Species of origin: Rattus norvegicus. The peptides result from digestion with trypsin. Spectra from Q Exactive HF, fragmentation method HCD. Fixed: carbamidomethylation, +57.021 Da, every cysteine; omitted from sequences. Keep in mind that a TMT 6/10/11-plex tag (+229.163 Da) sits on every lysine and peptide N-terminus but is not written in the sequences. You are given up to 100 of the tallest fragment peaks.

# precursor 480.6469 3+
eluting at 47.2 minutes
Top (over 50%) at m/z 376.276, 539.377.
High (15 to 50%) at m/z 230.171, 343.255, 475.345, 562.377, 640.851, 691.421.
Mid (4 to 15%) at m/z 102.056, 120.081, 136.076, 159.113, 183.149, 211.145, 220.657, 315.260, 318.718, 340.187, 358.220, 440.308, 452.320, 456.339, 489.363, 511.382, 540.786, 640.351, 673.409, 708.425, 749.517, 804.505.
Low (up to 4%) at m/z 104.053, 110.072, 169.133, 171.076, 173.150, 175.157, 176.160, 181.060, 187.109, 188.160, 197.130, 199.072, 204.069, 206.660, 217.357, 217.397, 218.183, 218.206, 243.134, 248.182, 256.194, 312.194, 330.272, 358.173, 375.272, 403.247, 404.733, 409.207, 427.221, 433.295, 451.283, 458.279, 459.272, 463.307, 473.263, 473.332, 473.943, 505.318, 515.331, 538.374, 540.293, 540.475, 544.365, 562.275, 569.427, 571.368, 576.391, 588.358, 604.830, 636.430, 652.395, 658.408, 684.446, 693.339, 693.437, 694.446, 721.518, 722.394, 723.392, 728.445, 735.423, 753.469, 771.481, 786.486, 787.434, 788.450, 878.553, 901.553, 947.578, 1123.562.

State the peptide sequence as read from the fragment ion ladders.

For precursor m/z 480.6469 and charge 3+: neutral mass 1438.919 Da.

y series from the C-terminal end, starting value H2O + H+ (19.018):
y1 376.276: +357.258 = K(+229.16)
y2 475.345: +99.069 = V
y3 562.377: +87.032 = S
y4 691.421: +129.044 = E
y5 804.505: +113.084 = L/I
y6 901.553: +97.048 = P
From: last y ion; to: whole peptide (MH+); difference: 538.37 = a stretch of undetermined residues

b ions in order from the N-terminus, measured from a proton (1.007):
b1 343.255: +342.248 = L/I with the terminal +229.16
b2 440.308: +97.053 = P
b3 539.377: +99.069 = V
b4 636.430: +97.053 = P
b5 749.517: +113.087 = L/I
b6 878.553: +129.036 = E
Delta (MH+ - H2O - last b): 543.36 = a stretch of undetermined residues

Assigned peptide LPVPLESVK, theoretical mass 1438.916 Da. Telling L from I takes more than these masses.

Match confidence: very strong, 99%
Ion assignments:
imm. E	102.056
int SV-28	159.113
int PV-28	169.133
int PL-28	183.149
int SV	187.109
int PV	197.130
int PL	211.145
whole tag	230.171
int LE	243.134
a1	315.260
int PLE	340.187
b1	343.255
y1	376.276
int PLES	427.221
b2	440.308
y6^2	451.283
y2	475.345
a3	511.382
b3	539.377
y3-18	544.365
y3	562.377
b4	636.430
y4-18	673.409
y4	691.421
a5	721.518
b5	749.517
y5	804.505
b6	878.553
y6	901.553
b7-18	947.578